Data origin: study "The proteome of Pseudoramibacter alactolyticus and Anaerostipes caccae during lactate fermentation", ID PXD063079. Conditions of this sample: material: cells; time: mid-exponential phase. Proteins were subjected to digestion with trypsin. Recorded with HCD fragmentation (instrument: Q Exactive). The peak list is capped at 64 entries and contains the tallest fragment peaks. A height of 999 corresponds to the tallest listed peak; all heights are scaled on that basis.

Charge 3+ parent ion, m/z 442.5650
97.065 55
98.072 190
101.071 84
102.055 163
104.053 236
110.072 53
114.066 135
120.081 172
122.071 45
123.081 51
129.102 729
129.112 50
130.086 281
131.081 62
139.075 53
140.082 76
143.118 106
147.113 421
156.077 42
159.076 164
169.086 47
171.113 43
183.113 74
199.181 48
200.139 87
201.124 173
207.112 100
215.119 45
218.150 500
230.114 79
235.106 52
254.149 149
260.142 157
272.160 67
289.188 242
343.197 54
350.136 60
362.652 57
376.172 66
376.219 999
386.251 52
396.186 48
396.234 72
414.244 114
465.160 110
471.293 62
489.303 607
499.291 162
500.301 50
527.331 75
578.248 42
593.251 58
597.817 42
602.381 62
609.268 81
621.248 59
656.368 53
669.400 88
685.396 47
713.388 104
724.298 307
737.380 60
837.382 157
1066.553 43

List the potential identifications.
MKSFDDLLSAAK (99%)

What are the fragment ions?
imm(M) = 104.05; imm(F) = 120.08; y1-H2O = 129.10; y1-NH3 = 130.09; internal SA-CO = 131.08; y1 = 147.11; internal SA = 159.08; y2-H2O = 200.14; y2-NH3 = 201.12; internal SF-CO = 207.11; y2 = 218.15; internal SAA = 230.11; internal SF = 235.11; b2 = 260.14; y3-NH3 = 272.16; y3 = 289.19; internal LSAA = 343.20; internal SFD = 350.14; b6(2+) = 362.65; y4 = 376.22; internal SFDD = 465.16; y5-H2O = 471.29; y5 = 489.30; y11(2+) = 597.82; y6 = 602.38; b5 = 609.27; b6 = 724.30; b7 = 837.38

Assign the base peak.
It is y4 at m/z 376.219: the last 4 residues (SAAK), charge 1+.

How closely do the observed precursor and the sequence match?
The deviation from the calculated m/z of 442.5638 is +2.6 ppm.

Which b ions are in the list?
b2, b5, b6 and b7.